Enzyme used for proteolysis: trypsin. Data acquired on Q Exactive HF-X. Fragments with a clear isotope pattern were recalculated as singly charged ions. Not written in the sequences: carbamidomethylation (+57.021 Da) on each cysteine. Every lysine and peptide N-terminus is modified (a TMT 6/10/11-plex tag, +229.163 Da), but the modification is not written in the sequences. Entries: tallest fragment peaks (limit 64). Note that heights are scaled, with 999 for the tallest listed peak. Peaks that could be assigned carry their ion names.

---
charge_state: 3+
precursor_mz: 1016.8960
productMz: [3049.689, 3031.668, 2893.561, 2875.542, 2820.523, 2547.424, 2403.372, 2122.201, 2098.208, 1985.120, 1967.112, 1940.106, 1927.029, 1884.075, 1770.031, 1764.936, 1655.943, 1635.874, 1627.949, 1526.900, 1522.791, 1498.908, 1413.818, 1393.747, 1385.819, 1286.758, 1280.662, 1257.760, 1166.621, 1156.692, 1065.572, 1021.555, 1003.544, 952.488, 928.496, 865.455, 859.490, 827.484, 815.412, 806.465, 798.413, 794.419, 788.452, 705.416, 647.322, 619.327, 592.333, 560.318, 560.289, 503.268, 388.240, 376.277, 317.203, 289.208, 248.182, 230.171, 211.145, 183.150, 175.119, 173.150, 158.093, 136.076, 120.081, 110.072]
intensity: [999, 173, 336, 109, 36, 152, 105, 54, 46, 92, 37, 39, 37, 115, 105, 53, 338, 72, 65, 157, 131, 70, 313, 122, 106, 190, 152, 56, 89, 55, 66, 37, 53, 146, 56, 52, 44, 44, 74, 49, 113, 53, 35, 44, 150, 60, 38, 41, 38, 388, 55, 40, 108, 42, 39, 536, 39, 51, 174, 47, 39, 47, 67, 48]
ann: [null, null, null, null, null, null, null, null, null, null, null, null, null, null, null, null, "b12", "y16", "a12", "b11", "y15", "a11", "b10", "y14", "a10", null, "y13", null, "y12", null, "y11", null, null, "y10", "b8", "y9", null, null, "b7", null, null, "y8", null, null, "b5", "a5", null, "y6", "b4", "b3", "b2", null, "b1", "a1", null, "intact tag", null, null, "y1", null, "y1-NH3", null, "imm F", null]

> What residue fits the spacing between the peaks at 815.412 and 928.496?
The peaks are 113.084 apart, matching leucine or isoleucine (L/I) with residue mass 113.084.

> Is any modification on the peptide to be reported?
The answer is no.

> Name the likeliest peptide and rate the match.
SADGSPALKQIEINTISASFGGLASR
Probability correct: 99%

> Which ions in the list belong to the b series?
b1, b2, b3, b4, b5, b7, b8, b10, b11 and b12.

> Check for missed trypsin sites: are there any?
1: after K9.

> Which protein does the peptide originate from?
Glutathione synthetase (GSS, P48637), residues 133 to 158.